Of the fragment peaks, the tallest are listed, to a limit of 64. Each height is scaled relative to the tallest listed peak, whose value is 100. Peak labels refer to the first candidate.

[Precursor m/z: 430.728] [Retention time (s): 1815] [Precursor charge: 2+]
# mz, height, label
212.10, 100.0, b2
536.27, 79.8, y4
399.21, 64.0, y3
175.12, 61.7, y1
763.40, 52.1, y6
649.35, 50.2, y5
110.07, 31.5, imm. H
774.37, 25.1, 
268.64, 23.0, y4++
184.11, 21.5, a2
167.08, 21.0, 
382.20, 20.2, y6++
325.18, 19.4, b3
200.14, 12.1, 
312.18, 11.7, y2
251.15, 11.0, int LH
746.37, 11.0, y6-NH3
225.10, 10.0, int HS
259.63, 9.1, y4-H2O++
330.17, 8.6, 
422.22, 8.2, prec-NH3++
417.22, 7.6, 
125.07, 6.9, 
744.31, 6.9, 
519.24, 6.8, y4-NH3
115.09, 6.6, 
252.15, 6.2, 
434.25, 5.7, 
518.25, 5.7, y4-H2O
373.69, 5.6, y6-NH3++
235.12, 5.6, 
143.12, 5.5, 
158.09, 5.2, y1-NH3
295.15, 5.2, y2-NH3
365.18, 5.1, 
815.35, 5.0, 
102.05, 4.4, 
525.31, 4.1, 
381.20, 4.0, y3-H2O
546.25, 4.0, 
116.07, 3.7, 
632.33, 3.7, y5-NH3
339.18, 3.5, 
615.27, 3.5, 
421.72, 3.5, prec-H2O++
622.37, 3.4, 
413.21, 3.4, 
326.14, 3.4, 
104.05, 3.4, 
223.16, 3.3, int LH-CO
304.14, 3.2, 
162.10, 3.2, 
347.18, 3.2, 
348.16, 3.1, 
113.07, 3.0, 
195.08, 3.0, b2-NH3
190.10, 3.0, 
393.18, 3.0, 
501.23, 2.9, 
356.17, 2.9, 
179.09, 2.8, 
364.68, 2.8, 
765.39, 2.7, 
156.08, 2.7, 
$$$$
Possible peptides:
1. PNLHSHR | near certain, 99%
PTMs: none; Elemental formula: C36H57N15O10; Calculated mass: 859.4413 Da; Explained intensity: 76%; Bonds covered: 6 of 6; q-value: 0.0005; Neutral mass: 859.441 Da; Peptide ends: one end was not made by the enzyme; Residues whose order the peaks leave open: none

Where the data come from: The proteins had been digested by trypsin. Instrument and fragmentation method: Q Exactive HF, HCD.